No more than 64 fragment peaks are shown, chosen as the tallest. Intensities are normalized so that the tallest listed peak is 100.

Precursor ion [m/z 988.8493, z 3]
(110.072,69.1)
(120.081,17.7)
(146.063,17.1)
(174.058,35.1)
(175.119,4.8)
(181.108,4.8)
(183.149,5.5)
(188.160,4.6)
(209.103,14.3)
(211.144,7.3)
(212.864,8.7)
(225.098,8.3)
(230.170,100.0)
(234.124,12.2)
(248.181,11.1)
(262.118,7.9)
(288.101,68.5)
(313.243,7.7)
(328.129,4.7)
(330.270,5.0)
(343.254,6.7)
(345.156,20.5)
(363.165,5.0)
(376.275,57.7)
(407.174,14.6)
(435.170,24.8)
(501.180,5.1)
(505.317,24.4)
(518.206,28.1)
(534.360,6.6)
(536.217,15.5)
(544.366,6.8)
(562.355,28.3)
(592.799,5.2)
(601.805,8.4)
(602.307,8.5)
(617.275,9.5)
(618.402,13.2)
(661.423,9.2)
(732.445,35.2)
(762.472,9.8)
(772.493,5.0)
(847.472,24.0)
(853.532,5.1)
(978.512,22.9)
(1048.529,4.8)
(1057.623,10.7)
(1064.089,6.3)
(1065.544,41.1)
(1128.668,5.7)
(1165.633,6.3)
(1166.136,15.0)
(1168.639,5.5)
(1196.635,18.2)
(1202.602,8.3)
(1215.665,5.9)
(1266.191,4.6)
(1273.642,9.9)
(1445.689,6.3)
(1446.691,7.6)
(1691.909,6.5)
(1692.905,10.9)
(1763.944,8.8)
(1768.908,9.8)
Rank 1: [+42.0106]-MNFTVGFK[+229.1629]PLLGDAHSMDNLEK[+229.1629]
How sure: very strong
Runners-up: none
Molecular formula: C127[13C]8H212N30[15N]2O38S2
Calculated monoisotopic mass: 2963.5291 Da
Share of listed intensity explained: 86%
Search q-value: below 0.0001
Source protein: Tripartite motif-containing protein 54 (TRIM54, F6ULR5)
Location: 1-22
Taxon: Equus caballus
Measured neutral mass: 2963.526 Da
Residues the ladder does not order: G6-K8, P9-L11, G12-D13
Assigned peaks:
- imm H, 110.07
- imm F, 120.08
- a1, 146.06
- b1, 174.06
- AH-28 internal, 181.11
- PL-28 internal, 183.15
- AH internal, 209.10
- PL internal, 211.14
- HS internal, 225.10
- cleaved tag, 230.17
- NF-28 internal, 234.12
- NF internal, 262.12
- b2, 288.10
- NFT-18 internal, 345.16
- NFT internal, 363.17
- y1, 376.28
- a3, 407.17
- b3, 435.17
- y2, 505.32
- b4-18, 518.21
- b4, 536.22
- GFK[+229.1629] internal, 562.36
- y8-18^2, 592.80
- y8^2, 601.81
- y8^2 13C, 602.31
- b5-18, 617.28
- y3, 618.40
- VGFK[+229.1629] internal, 661.42
- y4, 732.45
- y5, 847.47
- y6, 978.51
- y7, 1065.54
- y17^2, 1165.63
- y17^2 13C, 1166.14
- a8, 1168.64
- b8, 1196.64
- y8, 1202.60
- y9, 1273.64
- y11, 1445.69
- y11 13C, 1446.69
- b13, 1691.91
- b13 13C, 1692.91
- y14, 1768.91

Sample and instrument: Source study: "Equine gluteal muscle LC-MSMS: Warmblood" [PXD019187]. This sample is of Equus caballus origin. Experimental condition: strain: Warmblood; material: gluteus medius muscle; mixed groups: myofibrillar myopathy and control horses in one TMT10 set; extract: RIPA buffer protein extract, tryptic peptides. The digest was prepared with trypsin. Analysis was carried out on Q Exactive HF.